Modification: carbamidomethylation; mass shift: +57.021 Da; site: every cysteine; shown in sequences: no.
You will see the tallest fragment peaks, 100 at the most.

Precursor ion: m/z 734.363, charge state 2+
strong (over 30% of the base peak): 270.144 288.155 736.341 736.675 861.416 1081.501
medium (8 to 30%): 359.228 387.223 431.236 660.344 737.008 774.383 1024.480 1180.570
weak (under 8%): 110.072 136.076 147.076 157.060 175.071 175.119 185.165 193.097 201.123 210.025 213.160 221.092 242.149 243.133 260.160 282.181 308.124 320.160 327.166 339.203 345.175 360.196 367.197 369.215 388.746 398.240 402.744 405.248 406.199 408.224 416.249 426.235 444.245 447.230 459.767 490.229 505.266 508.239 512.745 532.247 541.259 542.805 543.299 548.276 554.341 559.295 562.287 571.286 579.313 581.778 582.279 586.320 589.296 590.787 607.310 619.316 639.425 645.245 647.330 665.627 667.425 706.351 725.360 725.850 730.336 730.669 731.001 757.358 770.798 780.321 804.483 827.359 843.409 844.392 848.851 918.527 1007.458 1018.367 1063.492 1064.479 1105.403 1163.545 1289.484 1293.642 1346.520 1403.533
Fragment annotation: y1+ +R 175.119, y3+ +AN 360.196, y4+ +A 431.236, y5+ +Q 559.295, y6+ +T 660.344, y7+ +N 774.383, y8+ +S 861.416, y9+ +Y 1024.480, y9++ 512.745, y10+ +G 1081.501, y10++ 541.259, y11+ +V 1180.570, y11++ 590.787, y12+ +L 1293.642, y12++ 647.330, b2+ +SS 175.071, b3+ +L 288.155, b4+ +V 387.223, b5+ +G 444.245, b6+ +Y 607.310, y7-NH3+ 757.358, y8-H2O+ 843.409, y8-NH3+ 844.392, y9-NH3+ 1007.458, y10-H2O+ 1063.492, y10-NH3+ 1064.479, y10-H2O++ 532.247, y11-NH3+ 1163.545, y11-H2O++ 581.778, y11-NH3++ 582.279, b2-H2O+ 157.060, b3-H2O+ 270.144, b4-H2O+ 369.215, b5-H2O+ 426.235, b6-H2O+ 589.296, a2+ 147.076, a3+ 260.160, a4+ 359.228, a5+ 416.249, a6+ 579.313, precursor-H2O++ 725.360, precursor-NH3++ 725.850, LV-CO internal 185.165, GY-CO internal 193.097, SL internal 201.123, LV internal 213.160, GY internal 221.092, GYS internal 308.124, VGY internal 320.160, Imm-Y 136.076
Interpretation: SSLVGYSNTQAANR
How sure: 99%
Modifications: none
Molecular formula: C60H98N20O23
Matched intensity: 64%
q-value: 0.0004
Species: Synechocystis sp.

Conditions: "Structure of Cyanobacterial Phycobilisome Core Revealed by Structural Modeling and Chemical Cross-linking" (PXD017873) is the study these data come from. Organism(s): Synechocystis sp. PCC 6803 substr. GT-S. The study aims to model the structure of the cyanobacterial phycobilisome core and its coupling to the photosystems. Isolated phycobilisome core preparations were cross-linked with an isotope-coded cross-linker, and the cross-links were identified by mass spectrometry. The cross-link restraints were combined with homology modeling. Conditions of this sample: treatment: BS3 chemical cross-linking. Digested with trypsin. Run on Q Exactive HF.